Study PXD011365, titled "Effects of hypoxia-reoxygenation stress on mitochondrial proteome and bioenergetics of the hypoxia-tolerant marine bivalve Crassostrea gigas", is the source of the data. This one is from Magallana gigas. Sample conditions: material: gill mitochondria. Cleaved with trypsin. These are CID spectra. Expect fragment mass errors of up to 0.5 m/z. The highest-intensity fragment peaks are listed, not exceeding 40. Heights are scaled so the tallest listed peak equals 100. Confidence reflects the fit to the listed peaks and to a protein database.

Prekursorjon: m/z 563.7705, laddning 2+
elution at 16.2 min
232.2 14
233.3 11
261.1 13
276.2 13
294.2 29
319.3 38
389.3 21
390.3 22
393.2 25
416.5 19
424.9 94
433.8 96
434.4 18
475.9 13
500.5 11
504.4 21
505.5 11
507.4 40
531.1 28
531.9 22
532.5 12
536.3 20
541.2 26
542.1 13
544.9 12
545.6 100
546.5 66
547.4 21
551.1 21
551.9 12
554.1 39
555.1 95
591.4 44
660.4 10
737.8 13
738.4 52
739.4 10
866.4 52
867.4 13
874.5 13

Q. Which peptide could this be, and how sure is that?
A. LFQM(+15.99)SNASGR
Confidence: almost certain
Other contenders: nothing close

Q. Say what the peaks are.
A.
433.8,y8²⁺
555.1,precursor-H2O²⁺
866.4,y8
738.4,y7
591.4,y6
507.4,y9²⁺
319.3,y3
390.3,y4
389.3,b3
504.4,y5
536.3,b4
232.2,y2
261.1,b2
867.4,y8 iso1
739.4,y7 iso1

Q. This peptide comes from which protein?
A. Villin-1 (CGI_10025594, K1RGK4), residues 622 to 631; number of other genes with the same peptide: 1.

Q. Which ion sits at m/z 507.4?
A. For m/z 507.4, the assignment is y9²⁺: the last 9 residues (FQMSNASGR), charge 2+.

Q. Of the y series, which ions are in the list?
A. y2, y3, y4, y5, y6, y7, y8 and y9.

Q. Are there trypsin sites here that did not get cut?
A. None.